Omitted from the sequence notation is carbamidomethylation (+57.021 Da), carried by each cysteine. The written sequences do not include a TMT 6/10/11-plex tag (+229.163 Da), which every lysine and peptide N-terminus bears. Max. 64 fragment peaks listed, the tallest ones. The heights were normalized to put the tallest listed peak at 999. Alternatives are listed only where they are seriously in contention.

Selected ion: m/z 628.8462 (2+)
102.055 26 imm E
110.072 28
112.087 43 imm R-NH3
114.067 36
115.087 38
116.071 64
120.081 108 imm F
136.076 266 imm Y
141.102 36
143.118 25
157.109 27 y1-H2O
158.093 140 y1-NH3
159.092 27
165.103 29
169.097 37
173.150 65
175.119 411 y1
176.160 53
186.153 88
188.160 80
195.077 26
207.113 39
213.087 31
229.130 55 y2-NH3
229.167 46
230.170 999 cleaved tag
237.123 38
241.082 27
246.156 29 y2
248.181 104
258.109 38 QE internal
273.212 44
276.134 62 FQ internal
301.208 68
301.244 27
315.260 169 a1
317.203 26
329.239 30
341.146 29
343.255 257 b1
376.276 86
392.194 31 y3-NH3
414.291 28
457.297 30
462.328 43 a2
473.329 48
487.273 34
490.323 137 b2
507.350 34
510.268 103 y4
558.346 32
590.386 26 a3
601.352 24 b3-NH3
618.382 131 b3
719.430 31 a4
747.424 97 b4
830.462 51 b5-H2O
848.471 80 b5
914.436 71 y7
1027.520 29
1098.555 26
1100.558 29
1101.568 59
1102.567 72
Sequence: LFQETYAR
Match confidence: 99%
Molecular formula: C55[13C]4H90N13[15N]O16
Mass error: +1.2 ppm
Share of listed intensity explained: 68%
Cleavages seen: 7 of 7
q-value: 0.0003
Observed mass: 1255.678 Da

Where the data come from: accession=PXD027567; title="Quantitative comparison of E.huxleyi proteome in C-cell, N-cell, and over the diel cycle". Biological source: Emiliania huxleyi. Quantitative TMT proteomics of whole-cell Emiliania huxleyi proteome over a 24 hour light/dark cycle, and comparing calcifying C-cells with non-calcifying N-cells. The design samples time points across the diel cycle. The peptides result from digestion with trypsin. Acquisition details: instrument Q Exactive HF, fragmentation HCD.